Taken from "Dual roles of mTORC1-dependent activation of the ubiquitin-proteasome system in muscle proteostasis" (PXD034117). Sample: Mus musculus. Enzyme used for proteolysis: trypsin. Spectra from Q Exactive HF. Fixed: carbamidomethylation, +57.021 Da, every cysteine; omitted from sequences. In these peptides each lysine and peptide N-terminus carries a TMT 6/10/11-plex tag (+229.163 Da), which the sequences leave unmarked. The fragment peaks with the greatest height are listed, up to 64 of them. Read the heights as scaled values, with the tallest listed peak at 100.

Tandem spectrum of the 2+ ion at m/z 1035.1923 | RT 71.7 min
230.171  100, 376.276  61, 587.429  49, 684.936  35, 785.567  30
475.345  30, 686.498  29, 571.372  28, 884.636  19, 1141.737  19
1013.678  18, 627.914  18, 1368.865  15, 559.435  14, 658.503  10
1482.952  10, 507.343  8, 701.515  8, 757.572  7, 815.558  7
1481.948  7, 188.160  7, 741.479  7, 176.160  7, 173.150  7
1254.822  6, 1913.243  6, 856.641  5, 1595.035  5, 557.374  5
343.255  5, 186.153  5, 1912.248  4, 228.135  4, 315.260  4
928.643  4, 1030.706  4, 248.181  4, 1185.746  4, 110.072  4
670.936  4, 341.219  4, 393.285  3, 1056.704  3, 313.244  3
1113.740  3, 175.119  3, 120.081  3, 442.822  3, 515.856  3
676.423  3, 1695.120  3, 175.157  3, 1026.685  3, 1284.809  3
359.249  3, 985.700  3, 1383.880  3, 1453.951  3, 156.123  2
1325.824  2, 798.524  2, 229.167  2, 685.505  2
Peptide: KVVVEQLNLLVK, probability 0.99
Calculated monoisotopic mass: 2068.3592 Da | Precursor error: +5.2 ppm | Share of listed intensity explained: 84% | Bonds covered: 11 of 11 | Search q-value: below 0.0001 | From protein: Mannose-6-phosphate isomerase (Mpi, Q924M7) | Location: 207-218 | Observed mass: 2068.370 Da | Residues whose order the peaks leave open: none
Peak labels: int. LN at 228.135 | tag ion at 230.171 | int. LNL at 341.219 | y1-NH3 at 359.249 | y1 at 376.276 | y2 at 475.345 | a1 at 559.435 | b6(2+) at 571.372 | b1 at 587.429 | b7(2+) at 627.914 | a2 at 658.503 | b8-NH3(2+) at 676.423 | b8(2+) at 684.936 | b2 at 686.498 | y4 at 701.515 | b9(2+) at 741.479 | a3 at 757.572 | b3 at 785.567 | y5-NH3 at 798.524 | y5 at 815.558 | a4 at 856.641 | b4 at 884.636 | y6 at 928.643 | b5 at 1013.678 | prec-NH3(2+) at 1026.685 | y7 at 1056.704 | a6 at 1113.740 | b6 at 1141.737 | y8 at 1185.746 | b7 at 1254.822 | y9 at 1284.809 | b8 at 1368.865 | y10 at 1383.880 | a9 at 1453.951 | b9 at 1481.948 | y11 at 1482.952 | b10 at 1595.035